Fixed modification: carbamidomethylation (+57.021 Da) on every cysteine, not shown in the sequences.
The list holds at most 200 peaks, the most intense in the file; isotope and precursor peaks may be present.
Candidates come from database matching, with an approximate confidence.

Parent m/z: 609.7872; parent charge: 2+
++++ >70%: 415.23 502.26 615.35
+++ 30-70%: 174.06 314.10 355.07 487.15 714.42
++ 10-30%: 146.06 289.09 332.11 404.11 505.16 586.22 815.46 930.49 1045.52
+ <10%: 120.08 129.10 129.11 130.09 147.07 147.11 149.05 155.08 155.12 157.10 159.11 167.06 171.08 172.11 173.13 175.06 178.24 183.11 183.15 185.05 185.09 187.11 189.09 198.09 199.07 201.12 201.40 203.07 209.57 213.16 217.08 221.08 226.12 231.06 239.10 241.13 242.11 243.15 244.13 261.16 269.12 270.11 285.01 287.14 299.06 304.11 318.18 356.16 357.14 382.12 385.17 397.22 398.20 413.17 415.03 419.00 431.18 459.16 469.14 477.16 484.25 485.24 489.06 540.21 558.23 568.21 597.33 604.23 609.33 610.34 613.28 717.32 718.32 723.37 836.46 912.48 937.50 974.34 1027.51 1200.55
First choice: (ac)-MDDTVISPGNK (99%)
Modifications: acetylation on the N-terminus
Elemental formula: C50H83N13O20S
Precursor mass error: +0.0 ppm
Cleavages seen: 10 of 10
Precursor neutral mass: 1217.560 Da
Residues whose order the peaks leave open: none
Identified fragments: 415.23 = y4+; 502.26 = y5+; 615.35 = y6+; 487.15 = b4-H2O+; 314.10 = internal DDT-H2O; 174.06 = b1+; 714.42 = y7+; 586.22 = b5-H2O+; 505.16 = b4+; 146.06 = a1+; 1045.52 = y10+; 815.46 = y8+; 332.11 = internal DDT; 289.09 = b2+; 930.49 = y9+; 404.11 = b3+; 398.20 = y4-NH3+; 261.16 = y2+; 231.06 = internal DD; 484.25 = y5-H2O+; 1027.51 = y10-H2O+; 318.18 = y3+; 397.22 = y4-H2O+; 269.12 = internal PGN; 485.24 = y5-NH3+; 129.10 = y1-H2O+; 203.07 = internal DD-CO; 597.33 = y6-H2O+; 356.16 = internal SPGN; 604.23 = b5+; 217.08 = internal DT; 477.16 = a4+; 201.12 = internal TV; 431.18 = internal DDTV; 147.11 = y1+; 173.13 = internal TV-CO; 912.48 = y9-H2O+; 175.06 = b1+ isotope; 244.13 = y2-NH3+; 185.09 = internal SP; 157.10 = internal SP-CO; 189.09 = internal DT-CO; 130.09 = y1-NH3+; 183.11 = internal TV-H2O; 199.07 = internal DT-H2O; 155.08 = internal PG; 147.07 = a1+ isotope; 213.16 = internal VI; 717.32 = b6+; 243.15 = y2-H2O+; 242.11 = internal SPG

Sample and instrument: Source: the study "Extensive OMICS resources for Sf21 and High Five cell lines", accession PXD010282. The study covers Spodoptera frugiperda and Trichoplusia ni. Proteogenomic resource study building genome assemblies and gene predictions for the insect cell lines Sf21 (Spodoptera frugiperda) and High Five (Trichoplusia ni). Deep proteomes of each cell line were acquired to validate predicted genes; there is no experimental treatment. Conditions of this sample: strain: High Five; material: cells; extract: tryptic peptides, high pH reversed-phase prefractionated; method: MaxQuant Andromeda peak list, HCD FTMS. Proteins were cut into peptides with trypsin. Where isotope peaks gave a fragment's charge, it was converted to its singly charged m/z.